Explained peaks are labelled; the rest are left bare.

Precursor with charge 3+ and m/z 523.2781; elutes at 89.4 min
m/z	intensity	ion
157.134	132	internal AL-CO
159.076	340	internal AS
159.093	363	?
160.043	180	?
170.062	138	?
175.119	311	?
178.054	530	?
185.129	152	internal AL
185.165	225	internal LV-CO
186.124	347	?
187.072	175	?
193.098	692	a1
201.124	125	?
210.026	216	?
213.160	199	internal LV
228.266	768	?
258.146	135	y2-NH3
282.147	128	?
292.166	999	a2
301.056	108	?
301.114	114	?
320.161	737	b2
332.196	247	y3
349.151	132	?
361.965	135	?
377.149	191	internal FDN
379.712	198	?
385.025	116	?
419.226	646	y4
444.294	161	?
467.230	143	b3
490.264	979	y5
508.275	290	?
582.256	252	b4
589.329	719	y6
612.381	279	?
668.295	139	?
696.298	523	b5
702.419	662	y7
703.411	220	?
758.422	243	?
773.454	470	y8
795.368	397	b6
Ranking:
1. [Carbamidomethyl]-YVFDNVALVASGQK | 75%

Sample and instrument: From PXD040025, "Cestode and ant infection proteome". The sample comes from Temnothorax nylanderi. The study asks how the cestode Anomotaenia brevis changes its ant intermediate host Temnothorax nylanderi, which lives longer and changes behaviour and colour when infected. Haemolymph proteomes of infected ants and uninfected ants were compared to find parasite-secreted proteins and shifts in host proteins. The digesting enzyme was trypsin. Spectra from Q Exactive HF, fragmentation method HCD.